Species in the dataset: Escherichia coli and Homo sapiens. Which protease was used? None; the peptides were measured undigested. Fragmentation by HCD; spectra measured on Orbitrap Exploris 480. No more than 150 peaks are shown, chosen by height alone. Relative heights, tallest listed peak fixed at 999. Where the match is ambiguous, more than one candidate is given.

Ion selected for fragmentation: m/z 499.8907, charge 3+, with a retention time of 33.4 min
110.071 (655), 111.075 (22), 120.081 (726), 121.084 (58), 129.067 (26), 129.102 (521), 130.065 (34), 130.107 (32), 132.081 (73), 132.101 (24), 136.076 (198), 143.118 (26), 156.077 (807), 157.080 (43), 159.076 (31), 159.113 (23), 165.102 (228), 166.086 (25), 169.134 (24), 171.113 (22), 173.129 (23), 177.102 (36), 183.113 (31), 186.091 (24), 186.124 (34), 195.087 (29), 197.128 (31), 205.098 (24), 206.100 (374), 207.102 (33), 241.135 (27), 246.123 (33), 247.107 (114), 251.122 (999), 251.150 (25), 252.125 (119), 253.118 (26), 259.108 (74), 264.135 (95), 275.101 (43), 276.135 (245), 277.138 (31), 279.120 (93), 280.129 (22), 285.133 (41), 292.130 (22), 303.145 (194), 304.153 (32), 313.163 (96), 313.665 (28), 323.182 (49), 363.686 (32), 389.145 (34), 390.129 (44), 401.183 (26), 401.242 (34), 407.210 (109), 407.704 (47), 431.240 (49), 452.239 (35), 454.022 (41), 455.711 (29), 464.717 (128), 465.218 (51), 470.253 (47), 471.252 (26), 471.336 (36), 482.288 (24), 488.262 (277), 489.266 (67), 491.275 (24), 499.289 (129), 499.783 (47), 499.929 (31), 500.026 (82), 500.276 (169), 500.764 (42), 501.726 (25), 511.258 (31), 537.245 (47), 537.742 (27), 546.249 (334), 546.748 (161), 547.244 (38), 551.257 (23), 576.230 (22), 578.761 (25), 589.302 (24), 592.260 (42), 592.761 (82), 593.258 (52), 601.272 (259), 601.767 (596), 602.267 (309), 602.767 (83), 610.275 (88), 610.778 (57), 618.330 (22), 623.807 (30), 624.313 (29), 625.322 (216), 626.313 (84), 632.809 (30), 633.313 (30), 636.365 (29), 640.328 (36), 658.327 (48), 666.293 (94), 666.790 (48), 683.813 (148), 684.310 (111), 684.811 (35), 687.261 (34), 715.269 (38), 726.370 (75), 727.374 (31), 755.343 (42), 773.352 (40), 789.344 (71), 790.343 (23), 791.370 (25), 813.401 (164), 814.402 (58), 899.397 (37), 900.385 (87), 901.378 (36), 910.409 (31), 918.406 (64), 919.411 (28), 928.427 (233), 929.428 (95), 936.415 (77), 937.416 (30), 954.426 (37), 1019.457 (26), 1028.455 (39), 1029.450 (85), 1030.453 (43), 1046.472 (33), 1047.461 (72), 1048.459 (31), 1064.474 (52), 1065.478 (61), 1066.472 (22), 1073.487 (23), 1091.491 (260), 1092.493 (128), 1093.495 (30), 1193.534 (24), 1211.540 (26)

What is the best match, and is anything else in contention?
1) MFQYDSTHGKFH (0.99)

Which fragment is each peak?
110.071 → Imm-H
111.075 → Imm-H M+1
120.081 → Imm-F
121.084 → Imm-F M+1
136.076 → Imm-Y
156.077 → y1+
157.080 → y1+ M+1
186.124 → int(GK)
195.087 → int(HG)
251.122 → a2+
252.125 → a2+ M+1
264.135 → int(QY-CO)
276.135 → int(FQ)
277.138 → int(FQ) M+1
279.120 → b2+
285.133 → y2-H2O+
292.130 → int(QY)
303.145 → y2+
313.163 → y5++
313.665 → y5++ M+1
323.182 → int(HGK)
363.686 → y6++
431.240 → y3+
455.711 → y8-H2O++
464.717 → y8++
465.218 → y8++ M+1
470.253 → y4-H2O+
471.252 → y4-H2O+ M+1
488.262 → y4+
489.266 → y4+ M+1
537.245 → y9-H2O++
537.742 → y9-H2O++ M+1
546.249 → y9++
546.748 → y9++ M+1
601.272 → y10-H2O++
601.767 → y10-NH3++
602.267 → y10-NH3++ M+1
602.767 → y10-NH3++ M+2
610.275 → y10++
610.778 → y10++ M+1
625.322 → y5+
683.813 → y11++
684.310 → y11++ M+1
684.811 → y11++ M+2
726.370 → y6+
727.374 → y6+ M+1
813.401 → y7+
814.402 → y7+ M+1
910.409 → y8-H2O+
928.427 → y8+
929.428 → y8+ M+1
1073.487 → y9-H2O+
1091.491 → y9+
1092.493 → y9+ M+1
1093.495 → y9+ M+2

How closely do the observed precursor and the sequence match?
The mass error is -0.3 ppm, as the calculated m/z is 499.8908.

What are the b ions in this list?
b2.